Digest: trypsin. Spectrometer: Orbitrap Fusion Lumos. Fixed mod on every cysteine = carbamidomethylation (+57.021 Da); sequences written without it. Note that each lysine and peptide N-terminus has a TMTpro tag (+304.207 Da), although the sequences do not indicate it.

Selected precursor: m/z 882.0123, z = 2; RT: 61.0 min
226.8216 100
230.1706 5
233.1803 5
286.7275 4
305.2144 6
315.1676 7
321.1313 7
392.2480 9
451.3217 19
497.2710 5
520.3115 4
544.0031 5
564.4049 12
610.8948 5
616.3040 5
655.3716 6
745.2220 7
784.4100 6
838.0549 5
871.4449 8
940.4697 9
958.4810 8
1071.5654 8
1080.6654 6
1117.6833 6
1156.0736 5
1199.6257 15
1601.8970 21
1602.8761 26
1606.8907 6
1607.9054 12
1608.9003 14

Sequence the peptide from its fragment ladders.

Neutral mass 1762.010 Da (precursor m/z 882.0123, 2+).

Start at 19.018 (water plus a proton) and follow the y series from the C-terminus:
y1 451.3217: +432.3039 = K(+304.21)
y2 564.4049: +113.0832 = L/I
y? 1080.6654: +516.2605 = a stretch of undetermined residues
Delta (MH+ - last y): 682.35 = a stretch of undetermined residues

b ions read from the N-terminal end; the starting point is a proton (1.007):
b1 392.2480: +391.2407 = S with the terminal +304.21
b2 520.3115: +128.0635 = Q
b4 784.4100: +264.0985 = a mass that would fit T + Y
b5 871.4449: +87.0349 = S
b6 958.4810: +87.0361 = S
b7 1071.5654: +113.0844 = L/I
b8 1199.6257: +128.0603 = Q
The last b ion falls 545.38 short of MH+ minus water, which corresponds to a mass that would fit K(+304.21) + L/I

Joining the ladders at b 520.3115 and y 1080.6654: 163.05 = Y
Joining the ladders at b 784.4100 and y 1080.6654: 101.05 = T

It matches SQYTSSLQLK, which is 1762.012 Da by calculation. Caveat: nothing in these steps tells L from I.

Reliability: secure, 98%
Explained peaks:
m/z 305.21: intact tag
m/z 392.25: b1
m/z 451.32: y1
m/z 520.31: b2
m/z 564.40: y2
m/z 655.37: a3
m/z 784.41: b4
m/z 871.44: b5
m/z 940.47: b6-18
m/z 958.48: b6
m/z 1071.57: b7
m/z 1080.67: y7
m/z 1199.63: b8